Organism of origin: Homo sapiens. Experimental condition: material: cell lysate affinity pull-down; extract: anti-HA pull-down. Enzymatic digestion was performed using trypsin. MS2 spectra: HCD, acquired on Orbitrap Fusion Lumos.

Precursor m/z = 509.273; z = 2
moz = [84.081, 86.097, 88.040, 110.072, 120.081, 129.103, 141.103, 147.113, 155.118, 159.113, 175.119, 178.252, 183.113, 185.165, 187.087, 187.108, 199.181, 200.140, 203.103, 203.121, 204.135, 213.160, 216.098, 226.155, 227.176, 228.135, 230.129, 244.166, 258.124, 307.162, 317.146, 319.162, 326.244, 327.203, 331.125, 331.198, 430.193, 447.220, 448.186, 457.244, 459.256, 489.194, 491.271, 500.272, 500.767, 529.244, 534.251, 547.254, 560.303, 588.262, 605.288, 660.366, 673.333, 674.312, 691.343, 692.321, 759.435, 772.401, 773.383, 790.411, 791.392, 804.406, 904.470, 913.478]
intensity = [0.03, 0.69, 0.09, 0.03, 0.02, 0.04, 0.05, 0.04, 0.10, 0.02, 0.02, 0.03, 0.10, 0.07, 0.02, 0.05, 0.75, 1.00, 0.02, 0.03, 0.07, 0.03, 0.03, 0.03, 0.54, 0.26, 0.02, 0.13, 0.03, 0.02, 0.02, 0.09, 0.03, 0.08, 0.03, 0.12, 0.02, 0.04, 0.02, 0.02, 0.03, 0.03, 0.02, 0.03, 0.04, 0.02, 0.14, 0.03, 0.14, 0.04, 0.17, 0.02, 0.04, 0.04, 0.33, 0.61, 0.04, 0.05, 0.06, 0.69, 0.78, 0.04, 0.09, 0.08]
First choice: NIVMTQSPK (secure)
Mods: none; Molecular formula: C43H76N12O14S; Intensity explained: 48%; Bond coverage: 7 of 8; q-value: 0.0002; Observed mass: 1016.531 Da; Specificity: one end was not made by the enzyme
Assigned peaks:
147.11: y1
244.17: y2
331.20: y3
459.26: y4
230.13: y4 2+
560.30: y5
691.34: y6
790.41: y7
228.14: b2
327.20: b3
129.10: y1-H2O
226.16: y2-H2O
673.33: y6-H2O
674.31: y6-NH3
772.40: y7-H2O
773.38: y7-NH3
200.14: a2
500.27: precursor-H2O 2+
185.17: int. IV-CO
213.16: int. IV
216.10: int. QS
317.15: int. TQS
448.19: int. MTQS
84.08: immonium K-NH3
86.10: immonium L/I